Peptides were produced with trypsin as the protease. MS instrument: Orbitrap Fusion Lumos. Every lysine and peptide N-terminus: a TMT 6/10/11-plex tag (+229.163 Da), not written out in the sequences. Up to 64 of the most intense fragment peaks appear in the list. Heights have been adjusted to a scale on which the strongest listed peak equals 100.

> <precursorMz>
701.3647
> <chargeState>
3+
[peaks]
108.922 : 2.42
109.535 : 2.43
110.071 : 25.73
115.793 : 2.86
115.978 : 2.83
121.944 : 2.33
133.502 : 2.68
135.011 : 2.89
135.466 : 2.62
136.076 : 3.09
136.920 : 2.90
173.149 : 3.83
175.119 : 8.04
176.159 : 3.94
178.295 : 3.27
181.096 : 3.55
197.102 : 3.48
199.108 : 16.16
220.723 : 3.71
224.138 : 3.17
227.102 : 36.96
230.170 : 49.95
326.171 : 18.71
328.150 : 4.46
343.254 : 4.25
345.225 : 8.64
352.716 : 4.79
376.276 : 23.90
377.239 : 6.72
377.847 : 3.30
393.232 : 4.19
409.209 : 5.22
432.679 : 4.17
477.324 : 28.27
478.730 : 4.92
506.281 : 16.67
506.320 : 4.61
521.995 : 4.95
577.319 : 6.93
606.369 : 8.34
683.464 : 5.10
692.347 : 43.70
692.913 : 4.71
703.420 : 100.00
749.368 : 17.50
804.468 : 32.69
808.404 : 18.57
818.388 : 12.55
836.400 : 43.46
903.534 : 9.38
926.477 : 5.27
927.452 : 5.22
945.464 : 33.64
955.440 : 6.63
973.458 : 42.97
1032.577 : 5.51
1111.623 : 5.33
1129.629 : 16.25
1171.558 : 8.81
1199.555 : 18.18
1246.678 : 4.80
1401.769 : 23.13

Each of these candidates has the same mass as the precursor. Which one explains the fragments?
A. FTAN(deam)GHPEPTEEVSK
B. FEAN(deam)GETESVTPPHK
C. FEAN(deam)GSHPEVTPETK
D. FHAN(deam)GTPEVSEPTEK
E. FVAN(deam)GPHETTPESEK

Best fit: C

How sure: secure
Fragment annotation: immonium H at 110.071 | int(TP-H2O) at 181.096 | int(TP) at 199.108 | int(PE) at 227.102 | tag ion at 230.170 | int(PEV) at 326.171 | int(TPE) at 328.150 | y1 at 376.276 | b1 at 377.239 | y2 at 477.324 | b2 at 506.281 | b3 at 577.319 | y3 at 606.369 | b4 at 692.347 | y4 at 703.420 | b5 at 749.368 | y5 at 804.468 | a6 at 808.404 | b6-H2O at 818.388 | b6 at 836.400 | y6 at 903.534 | a7 at 945.464 | b7-H2O at 955.440 | b7 at 973.458 | y7 at 1032.577 | y8-H2O at 1111.623 | y8 at 1129.629 | a9 at 1171.558 | b9 at 1199.555